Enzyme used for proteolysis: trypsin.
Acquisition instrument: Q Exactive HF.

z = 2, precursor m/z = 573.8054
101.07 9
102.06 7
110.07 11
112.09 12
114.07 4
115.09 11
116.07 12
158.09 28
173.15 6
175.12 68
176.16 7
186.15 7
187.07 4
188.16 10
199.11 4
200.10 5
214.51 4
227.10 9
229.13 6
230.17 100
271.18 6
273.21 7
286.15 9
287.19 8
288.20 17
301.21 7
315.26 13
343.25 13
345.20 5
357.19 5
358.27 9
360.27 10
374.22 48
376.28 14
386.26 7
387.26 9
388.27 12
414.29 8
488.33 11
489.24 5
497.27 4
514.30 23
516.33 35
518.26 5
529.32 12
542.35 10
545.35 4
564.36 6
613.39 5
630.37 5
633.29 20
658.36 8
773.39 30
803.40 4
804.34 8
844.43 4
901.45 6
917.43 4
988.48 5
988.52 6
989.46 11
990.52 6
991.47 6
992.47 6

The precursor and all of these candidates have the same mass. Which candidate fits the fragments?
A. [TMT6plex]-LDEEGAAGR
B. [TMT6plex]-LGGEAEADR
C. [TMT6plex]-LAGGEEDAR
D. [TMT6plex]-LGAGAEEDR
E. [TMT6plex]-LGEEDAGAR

Answer: E
Compare the matched b and y ions: 6 for A, 3 for B, 5 for C, 3 for D and 10 for E.

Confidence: very high
Fragment annotation: 230.17 whole tag; 175.12 y1; 374.22 y4; 773.39 b5; 158.09 y1-NH3; 315.26 a1; 343.25 b1; 529.32 b3; 112.09 immonium R-NH3; 286.15 y3-NH3; 658.36 b4; 804.34 y8; 102.06 immonium E; 901.45 b7; 229.13 y2-NH3; 489.24 y5; 200.10 internal AGA; 357.19 y4-NH3; 630.37 a4; 844.43 b6